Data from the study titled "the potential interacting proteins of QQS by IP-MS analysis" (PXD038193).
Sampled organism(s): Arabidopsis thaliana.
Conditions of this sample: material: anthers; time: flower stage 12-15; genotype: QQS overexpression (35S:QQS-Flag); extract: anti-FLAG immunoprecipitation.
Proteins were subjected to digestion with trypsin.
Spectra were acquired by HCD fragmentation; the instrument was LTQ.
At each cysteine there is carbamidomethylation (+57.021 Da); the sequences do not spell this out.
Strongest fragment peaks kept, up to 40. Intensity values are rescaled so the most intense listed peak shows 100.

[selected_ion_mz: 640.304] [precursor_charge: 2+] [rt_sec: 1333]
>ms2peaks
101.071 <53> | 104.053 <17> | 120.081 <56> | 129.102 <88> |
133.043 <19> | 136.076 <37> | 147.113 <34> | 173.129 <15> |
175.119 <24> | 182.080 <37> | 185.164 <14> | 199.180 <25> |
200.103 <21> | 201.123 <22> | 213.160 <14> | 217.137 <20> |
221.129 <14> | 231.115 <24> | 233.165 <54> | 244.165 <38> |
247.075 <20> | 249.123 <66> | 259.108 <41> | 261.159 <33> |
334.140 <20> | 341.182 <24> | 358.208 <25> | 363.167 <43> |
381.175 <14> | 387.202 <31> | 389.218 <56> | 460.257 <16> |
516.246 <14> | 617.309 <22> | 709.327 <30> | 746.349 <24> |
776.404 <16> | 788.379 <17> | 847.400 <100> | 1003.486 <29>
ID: EFGVTECVNPK [very strong, 99%]
Formula: C55H86N14O19S
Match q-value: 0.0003
Observed mass: 1278.593 Da
Stretches of unproven order: E1-F2, C7-V8
Marked peaks:
| m/z | ion |
|---|---|
| 120.08 | immonium F |
| 129.10 | y1-H2O |
| 133.04 | immonium C(cam) |
| 147.11 | y1 |
| 244.17 | y2 |
| 249.12 | a2 |
| 259.11 | b2-H2O |
| 334.14 | b3 |
| 341.18 | y3-NH3 |
| 358.21 | y3 |
| 516.25 | b5-H2O |
| 617.31 | y5 |
| 746.35 | y6 |
| 847.40 | y7 |
| 1003.49 | y9 |